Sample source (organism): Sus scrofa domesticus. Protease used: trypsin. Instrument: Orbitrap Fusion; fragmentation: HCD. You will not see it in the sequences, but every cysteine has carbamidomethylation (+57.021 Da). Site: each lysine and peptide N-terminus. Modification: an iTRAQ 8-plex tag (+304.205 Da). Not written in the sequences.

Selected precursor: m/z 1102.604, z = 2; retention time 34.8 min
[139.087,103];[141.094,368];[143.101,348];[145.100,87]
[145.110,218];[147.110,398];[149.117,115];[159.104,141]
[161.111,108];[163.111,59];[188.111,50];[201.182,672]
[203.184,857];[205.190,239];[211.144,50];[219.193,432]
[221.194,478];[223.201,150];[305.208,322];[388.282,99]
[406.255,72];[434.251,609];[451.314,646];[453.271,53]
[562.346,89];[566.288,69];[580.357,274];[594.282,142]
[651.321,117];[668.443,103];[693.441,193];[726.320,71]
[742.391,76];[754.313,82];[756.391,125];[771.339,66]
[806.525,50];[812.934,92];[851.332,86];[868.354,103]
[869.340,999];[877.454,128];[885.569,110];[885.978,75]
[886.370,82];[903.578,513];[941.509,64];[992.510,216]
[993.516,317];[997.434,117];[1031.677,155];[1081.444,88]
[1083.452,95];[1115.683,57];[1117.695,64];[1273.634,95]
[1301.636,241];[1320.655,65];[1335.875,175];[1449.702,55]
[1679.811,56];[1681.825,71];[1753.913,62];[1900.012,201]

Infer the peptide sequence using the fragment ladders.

Neutral precursor mass: 2203.193 Da, from m/z 1102.604 at charge 2+.

y series, reading in from the C-terminus, initial value water plus a proton (19.018):
y1 451.314: +432.296 = K(+304.21)
y2 580.357: +129.043 = E
y3 693.441: +113.084 = L/I
y4 806.525: +113.084 = L/I
y5 903.578: +97.053 = P
y6 1335.875: +432.297 = K(+304.21)
Intact peptide (MH+) less the final y ion: 868.33 = an unread stretch

b series, read from the N-terminus, beginning at a proton (1.007):
b1 434.251: +433.244 = E with the terminal +304.21
b2 594.282: +160.031 = C(+57.02)
b3 754.313: +160.031 = C(+57.02)
b4 869.340: +115.027 = D
b5 1301.636: +432.296 = K(+304.21)
b 1753.913: +452.277 = an unread stretch
The last b ion falls 432.28 short of MH+ minus water, which corresponds to K(+304.21)

For the matched peptide, ECCDKPLLEK, the calculated mass is 2203.211 Da. The mass differences alone cannot distinguish L from I.

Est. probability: 99%
Peak assignments: 211.14 [internal PL]; 406.26 [a1]; 434.25 [b1]; 451.31 [y1]; 453.27 [internal PLLE]; 562.35 [y2-H2O]; 566.29 [a2]; 580.36 [y2]; 594.28 [b2]; 651.32 [b5^2+]; 668.44 [y6^2+]; 693.44 [y3]; 726.32 [a3]; 754.31 [b3]; 756.39 [b7^2+]; 806.53 [y4]; 812.93 [b8^2+]; 851.33 [b4-H2O]; 869.34 [b4]; 877.45 [b9^2+]; 885.57 [y5-H2O]; 885.98 [y9^2+]; 903.58 [y5]; 1273.63 [a5]; 1301.64 [b5]; 1335.88 [y6]; 1753.91 [b9]